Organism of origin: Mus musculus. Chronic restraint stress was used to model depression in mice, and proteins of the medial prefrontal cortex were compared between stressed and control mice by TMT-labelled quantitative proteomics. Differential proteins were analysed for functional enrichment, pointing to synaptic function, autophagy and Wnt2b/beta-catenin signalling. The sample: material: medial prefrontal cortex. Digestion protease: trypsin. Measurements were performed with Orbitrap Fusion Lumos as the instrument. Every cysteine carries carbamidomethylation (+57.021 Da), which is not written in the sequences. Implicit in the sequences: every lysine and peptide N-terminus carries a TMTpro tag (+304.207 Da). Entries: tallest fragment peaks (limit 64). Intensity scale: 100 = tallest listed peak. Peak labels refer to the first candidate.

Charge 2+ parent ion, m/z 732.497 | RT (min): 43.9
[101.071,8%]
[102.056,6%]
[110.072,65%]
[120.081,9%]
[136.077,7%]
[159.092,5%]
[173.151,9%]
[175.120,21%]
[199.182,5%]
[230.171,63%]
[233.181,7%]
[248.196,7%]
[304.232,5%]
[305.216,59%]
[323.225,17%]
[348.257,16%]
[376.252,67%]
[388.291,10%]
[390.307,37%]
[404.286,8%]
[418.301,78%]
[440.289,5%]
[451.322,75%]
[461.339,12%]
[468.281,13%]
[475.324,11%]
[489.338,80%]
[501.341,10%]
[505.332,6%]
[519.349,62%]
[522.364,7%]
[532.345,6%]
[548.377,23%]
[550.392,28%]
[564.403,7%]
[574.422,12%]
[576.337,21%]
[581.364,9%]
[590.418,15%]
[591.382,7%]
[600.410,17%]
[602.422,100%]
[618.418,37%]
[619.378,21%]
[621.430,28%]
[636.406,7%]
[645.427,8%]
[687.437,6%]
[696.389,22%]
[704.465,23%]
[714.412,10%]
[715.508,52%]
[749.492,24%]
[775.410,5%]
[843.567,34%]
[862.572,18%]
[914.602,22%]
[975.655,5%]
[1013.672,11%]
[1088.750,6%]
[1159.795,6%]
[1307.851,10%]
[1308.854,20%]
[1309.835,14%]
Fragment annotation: y1 +K (451.322); y2 +V (550.392); y3 +A (621.430); y4 +Q (749.492); y5 +I (862.572); y6 +L (975.655); y7 +L (1088.750); b1 +A (376.252); b2 +L (489.338); b3 +L (602.422); b4 +I (715.508); b5 +Q (843.567); b6 +A (914.602); b7 +V (1013.672); a1 (348.257); a2 (461.339); a3 (574.422); imm(Q) (101.071); intact tag (305.216)
Top candidate: ALLIQAVK
Chance of being right: 0.99
Formula: C56[13C]14H124N12[15N]4O16; Intensity explained: 46%; Cleavages seen: 7 of 7; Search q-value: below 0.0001; Measured neutral mass: 1462.979 Da; Stretches of unproven order: none